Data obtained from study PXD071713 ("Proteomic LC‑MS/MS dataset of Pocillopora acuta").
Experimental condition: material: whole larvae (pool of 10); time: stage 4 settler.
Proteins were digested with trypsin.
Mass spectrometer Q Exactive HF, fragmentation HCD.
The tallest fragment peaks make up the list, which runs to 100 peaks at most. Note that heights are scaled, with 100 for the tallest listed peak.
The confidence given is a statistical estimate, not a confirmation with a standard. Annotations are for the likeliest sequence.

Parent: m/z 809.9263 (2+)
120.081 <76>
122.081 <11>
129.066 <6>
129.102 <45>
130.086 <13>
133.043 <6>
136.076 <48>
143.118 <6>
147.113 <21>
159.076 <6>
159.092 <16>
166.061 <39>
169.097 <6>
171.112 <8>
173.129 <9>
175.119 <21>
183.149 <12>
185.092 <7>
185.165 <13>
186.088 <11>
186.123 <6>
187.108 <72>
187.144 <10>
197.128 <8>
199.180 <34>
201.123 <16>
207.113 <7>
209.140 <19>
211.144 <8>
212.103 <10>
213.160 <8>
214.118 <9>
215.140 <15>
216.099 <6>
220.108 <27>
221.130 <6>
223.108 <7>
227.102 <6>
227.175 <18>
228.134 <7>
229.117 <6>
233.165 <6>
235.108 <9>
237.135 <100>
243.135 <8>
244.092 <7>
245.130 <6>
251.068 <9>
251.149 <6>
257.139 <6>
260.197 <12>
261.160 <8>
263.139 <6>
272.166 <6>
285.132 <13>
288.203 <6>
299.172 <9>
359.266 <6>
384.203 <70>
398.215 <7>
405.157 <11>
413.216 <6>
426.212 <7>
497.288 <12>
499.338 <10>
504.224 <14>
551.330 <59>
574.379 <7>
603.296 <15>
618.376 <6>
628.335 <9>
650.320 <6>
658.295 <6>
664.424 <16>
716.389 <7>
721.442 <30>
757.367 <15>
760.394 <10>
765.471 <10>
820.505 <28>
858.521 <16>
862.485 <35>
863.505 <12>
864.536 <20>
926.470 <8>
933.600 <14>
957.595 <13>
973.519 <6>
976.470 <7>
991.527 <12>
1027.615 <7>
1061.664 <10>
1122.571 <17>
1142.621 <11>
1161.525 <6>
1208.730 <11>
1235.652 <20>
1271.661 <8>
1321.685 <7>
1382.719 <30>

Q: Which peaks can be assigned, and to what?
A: 147.113 [y1]; 260.197 [y2]; 359.266 [y3]; 862.485 [y7]; 991.527 [y8]; 1122.571 [y9]; 1235.652 [y10]; 1382.719 [y11]; 760.394 [y12 2+]; 237.135 [b2]; 384.203 [b3]; 497.288 [b4]; 757.367 [b6]; 1161.525 [b9]; 129.102 [y1-H2O]; 130.086 [y1-NH3]; 973.519 [y8-H2O]; 209.140 [a2]; 405.157 [int. PFC[+57.0215]]; 504.224 [int. PFC[+57.0215]V]; 603.296 [int. PFC[+57.0215]VV]; 120.081 [Imm-F]; 133.043 [Imm-C(cam)]

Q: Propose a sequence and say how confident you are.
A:
- VHFLMEPFC[+57.0215]VVLK - almost certain

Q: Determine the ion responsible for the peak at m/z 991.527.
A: The peak at m/z 991.527 is the ion y8, which here means the last 8 residues (EPFCVVLK), charge 1+.

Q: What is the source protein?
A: Lipoxygenase domain-containing protein (PMEA_00015752, A0AAU9X2K2, Pocillopora meandrina), residues 322 to 334 (shared; other genes: 2).

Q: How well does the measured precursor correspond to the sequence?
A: Calc. m/z 809.9278, error -1.9 ppm.

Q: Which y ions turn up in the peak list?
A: y1, y2, y3, y7, y8, y9, y10, y11 and y12.